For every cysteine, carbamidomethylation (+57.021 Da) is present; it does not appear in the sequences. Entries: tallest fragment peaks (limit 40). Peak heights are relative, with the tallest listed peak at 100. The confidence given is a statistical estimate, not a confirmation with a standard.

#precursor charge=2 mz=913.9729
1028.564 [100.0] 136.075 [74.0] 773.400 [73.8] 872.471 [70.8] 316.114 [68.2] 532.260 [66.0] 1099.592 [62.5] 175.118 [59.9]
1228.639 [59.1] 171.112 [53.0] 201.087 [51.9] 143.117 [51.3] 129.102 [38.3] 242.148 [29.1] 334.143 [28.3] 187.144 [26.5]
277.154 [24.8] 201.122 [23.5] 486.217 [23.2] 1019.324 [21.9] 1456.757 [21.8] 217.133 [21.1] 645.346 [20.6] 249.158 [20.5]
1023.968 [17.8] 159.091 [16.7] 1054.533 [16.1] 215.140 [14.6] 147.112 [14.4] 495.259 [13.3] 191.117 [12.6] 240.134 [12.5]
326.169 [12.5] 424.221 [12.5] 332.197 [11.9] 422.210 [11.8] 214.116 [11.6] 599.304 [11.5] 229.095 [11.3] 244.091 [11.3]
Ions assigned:
1028.564 → y9
773.400 → y6
872.471 → y7
316.114 → AED internal
532.260 → y4
1099.592 → y10
175.118 → y1
1228.639 → y11
171.112 → b2
201.087 → AE internal
143.117 → a2
242.148 → b3
486.217 → b5
1456.757 → y13
645.346 → y5
159.091 → imm. W
1054.533 → b11
599.304 → b6
Candidate: GIAEDIEAGVVQIGWNR - firm
Chemical formula: C80H127N23O26; Calculated monoisotopic mass: 1825.9323 Da; Explained intensity: 66%; Backbone bonds with an ion: 12 of 16; Source protein: Tr-type G domain-containing protein (TRIADDRAFT_22861, B3RQS2); Residues: 696-712; Neutral mass: 1825.931 Da; Stretches of unproven order: G1-I2, G9-V10, G14-N16

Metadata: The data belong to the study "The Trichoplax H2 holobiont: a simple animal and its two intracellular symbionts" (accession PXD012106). The sample was taken from Trichoplax sp. H2. Sample details: material: whole animals. The enzyme used for digestion was trypsin. MS2 spectra: HCD, acquired on Q Exactive.